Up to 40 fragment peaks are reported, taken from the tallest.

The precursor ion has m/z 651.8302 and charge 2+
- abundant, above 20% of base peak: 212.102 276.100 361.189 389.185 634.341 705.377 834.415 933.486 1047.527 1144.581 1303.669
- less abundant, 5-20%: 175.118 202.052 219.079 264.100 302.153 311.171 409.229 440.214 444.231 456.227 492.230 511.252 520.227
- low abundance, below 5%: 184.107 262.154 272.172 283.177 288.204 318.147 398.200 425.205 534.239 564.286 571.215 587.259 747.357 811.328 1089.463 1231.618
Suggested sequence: ASPNVEAPQPHR (0.99)
PTMs: none
Chemical formula: C55H87N19O18
Calculated monoisotopic mass: 1301.6476 Da
Precursor error: -1.4 ppm
Intensity explained: 64%
Backbone bonds with an ion: 9 of 11
Source protein: Lipopolysaccharide-responsive and beige-like anchor protein (LRBA, P50851)
Location: 1260-1271
Protein's organism: Homo sapiens
Observed mass: 1301.646 Da
Peak assignments: y1 175.118; int(PN-28) 184.107; int(PN) 212.102; int(PNV) 311.171; int(SPNV) 398.200; y3 409.229; int(PNVE) 440.214; int(PNVEA) 511.252; y10-17(2+) 564.286; y5 634.341; y6 705.377; y7 834.415; y8 933.486; y9 1047.527; y10 1144.581; y11 1231.618

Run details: Derived from Homo sapiens. The sample: strain: HCT116; material: cells; treatment: doxorubicin and biotin; dose: doxorubicin 1 µM; biotin 50 µM; time: 24 h; medium: McCoy's 5A with dialyzed FBS; extract: streptavidin enrichment of biotinylated proteins. Digested with trypsin. Instrument = Q Exactive. The software merged each recognised isotope cluster into one peak at charge 1.